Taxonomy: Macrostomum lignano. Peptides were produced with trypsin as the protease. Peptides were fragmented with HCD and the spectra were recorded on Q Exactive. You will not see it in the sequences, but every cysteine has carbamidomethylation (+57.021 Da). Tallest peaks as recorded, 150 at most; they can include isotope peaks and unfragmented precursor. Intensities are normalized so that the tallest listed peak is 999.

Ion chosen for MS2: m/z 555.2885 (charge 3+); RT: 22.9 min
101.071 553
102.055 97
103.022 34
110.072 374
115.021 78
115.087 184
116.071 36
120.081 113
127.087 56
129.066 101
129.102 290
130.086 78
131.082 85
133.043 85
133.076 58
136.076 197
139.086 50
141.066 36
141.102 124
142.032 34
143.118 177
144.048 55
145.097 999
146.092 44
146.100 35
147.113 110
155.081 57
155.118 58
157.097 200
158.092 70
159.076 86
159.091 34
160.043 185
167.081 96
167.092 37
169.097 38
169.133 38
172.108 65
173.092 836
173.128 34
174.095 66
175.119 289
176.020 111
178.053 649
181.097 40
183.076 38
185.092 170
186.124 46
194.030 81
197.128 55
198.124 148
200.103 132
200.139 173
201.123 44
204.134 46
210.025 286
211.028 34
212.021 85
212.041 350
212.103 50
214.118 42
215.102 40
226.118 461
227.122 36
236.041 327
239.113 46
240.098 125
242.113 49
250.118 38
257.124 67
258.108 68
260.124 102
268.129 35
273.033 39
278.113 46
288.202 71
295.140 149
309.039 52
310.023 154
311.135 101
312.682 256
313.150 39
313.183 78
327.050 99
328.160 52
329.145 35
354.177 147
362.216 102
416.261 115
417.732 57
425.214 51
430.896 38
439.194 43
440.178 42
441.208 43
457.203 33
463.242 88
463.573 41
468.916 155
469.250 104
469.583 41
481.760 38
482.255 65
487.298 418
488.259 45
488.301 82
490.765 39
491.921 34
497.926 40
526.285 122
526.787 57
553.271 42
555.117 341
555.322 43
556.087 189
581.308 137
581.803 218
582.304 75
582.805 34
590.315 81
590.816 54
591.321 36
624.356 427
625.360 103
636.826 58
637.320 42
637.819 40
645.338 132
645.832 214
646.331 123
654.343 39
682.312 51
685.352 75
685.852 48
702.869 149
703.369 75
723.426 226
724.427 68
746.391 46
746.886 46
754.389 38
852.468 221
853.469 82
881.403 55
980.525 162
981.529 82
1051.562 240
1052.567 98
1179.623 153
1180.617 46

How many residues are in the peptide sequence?
15 amino acid residues.

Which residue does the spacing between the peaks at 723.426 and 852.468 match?
Spacing 129.042 -> glutamate (E), residue mass 129.043.

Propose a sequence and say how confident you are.
TASPQQAQEVHAQLR
Posterior probability: 99%

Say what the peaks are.
m/z 175.119: y1 +R
m/z 288.202: y2 +L
m/z 416.261: y3 +Q
m/z 487.298: y4 +A
m/z 624.356: y5 +H
m/z 312.682: y5²⁺
m/z 723.426: y6 +V
m/z 362.216: y6²⁺
m/z 852.468: y7 +E
m/z 980.525: y8 +Q
m/z 490.765: y8²⁺
m/z 1051.562: y9 +A
m/z 526.285: y9²⁺
m/z 1179.623: y10 +Q
m/z 590.315: y10²⁺
m/z 654.343: y11²⁺ +Q
m/z 702.869: y12²⁺ +P
m/z 468.916: y12³⁺
m/z 746.391: y13²⁺ +S
m/z 497.926: y13³⁺
m/z 173.092: b2 +TA
m/z 260.124: b3 +S
m/z 158.092: y1-NH3
m/z 417.732: y7-H2O²⁺
m/z 481.760: y8-H2O²⁺
m/z 482.255: y8-NH3²⁺
m/z 581.308: y10-H2O²⁺
m/z 581.803: y10-NH3²⁺
m/z 645.338: y11-H2O²⁺
m/z 645.832: y11-NH3²⁺
m/z 155.081: b2-H2O
m/z 242.113: b3-H2O
m/z 145.097: a2
m/z 131.082: internal-AS-CO
m/z 141.066: internal-AS-H2O
m/z 157.097: internal-SP-CO
m/z 159.076: internal-AS
m/z 167.081: internal-SP-H2O
m/z 172.108: internal-QA-CO
m/z 185.092: internal-SP
m/z 198.124: internal-PQ-CO
m/z 200.103: internal-QA
m/z 226.118: internal-PQ
m/z 240.098: internal-QE-H2O
m/z 257.124: internal-QQ
m/z 258.108: internal-QE
m/z 295.140: internal-SPQ-H2O
m/z 311.135: internal-AQE-H2O
m/z 313.150: internal-SPQ
m/z 328.160: internal-QQA
m/z 329.145: internal-AQE
m/z 354.177: internal-PQQ
m/z 425.214: internal-PQQA
m/z 441.208: internal-SPQQ
m/z 457.203: internal-QAQE
m/z 553.271: internal-PQQAQ
m/z 682.312: internal-PQQAQE
m/z 101.071: imm Q
m/z 102.055: imm E
m/z 110.072: imm H
m/z 146.100: a2 M+1
m/z 174.095: b2 M+1
m/z 227.122: internal-PQ M+1
m/z 313.183: y5²⁺ M+1
m/z 469.250: y12³⁺ M+1
m/z 469.583: y12³⁺ M+2
m/z 488.301: y4 M+1
m/z 526.787: y9²⁺ M+1
m/z 582.304: y10-NH3²⁺ M+1
m/z 582.805: y10-NH3²⁺ M+2
m/z 590.816: y10²⁺ M+1
m/z 591.321: y10²⁺ M+2
m/z 625.360: y5 M+1
m/z 646.331: y11-NH3²⁺ M+1
m/z 703.369: y12²⁺ M+1
m/z 724.427: y6 M+1
m/z 853.469: y7 M+1
m/z 981.529: y8 M+1
m/z 1052.567: y9 M+1
m/z 1180.617: y10 M+1